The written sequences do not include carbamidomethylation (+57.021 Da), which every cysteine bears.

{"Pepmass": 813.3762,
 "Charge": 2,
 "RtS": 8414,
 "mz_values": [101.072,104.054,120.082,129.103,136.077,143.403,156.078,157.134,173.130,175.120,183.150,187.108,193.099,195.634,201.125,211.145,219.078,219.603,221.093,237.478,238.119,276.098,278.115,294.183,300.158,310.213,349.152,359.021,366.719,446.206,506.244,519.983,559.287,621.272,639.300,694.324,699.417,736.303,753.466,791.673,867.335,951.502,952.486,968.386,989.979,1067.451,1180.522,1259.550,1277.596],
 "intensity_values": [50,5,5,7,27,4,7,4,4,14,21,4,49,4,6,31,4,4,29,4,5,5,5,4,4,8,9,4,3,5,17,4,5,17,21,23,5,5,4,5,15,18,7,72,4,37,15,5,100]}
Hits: {"GYQPLVTMDDAMER": "99%"}
Modified residues: none; Theoretical neutral mass: 1624.7225 Da; Mass error: +9.4 ppm; Explained intensity: 82%; Bond coverage: 10 of 13; Species: Homo sapiens; Residues whose order the peaks leave open: G1-Y2, A11-E13
Fragment ions:
1277.596,y11
968.386,y8
101.072,imm(Q)
193.099,a2
1067.451,y9
211.145,int(PL)
221.093,b2
136.077,imm(Y)
694.324,y12-H2O^2
639.300,y11^2
183.150,int(PL-CO)
621.272,y5
506.244,y4
1180.522,y10
867.335,y7
175.120,y1
349.152,b3
310.213,int(PLV)
201.125,int(VT)
104.054,imm(M)
559.287,b5
736.303,y6
446.206,b4
173.130,int(VT-CO)

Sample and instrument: Organism: Homo sapiens. Recorded for this sample: method: Q Exactive, LC-MS/MS. Frag. method: HCD.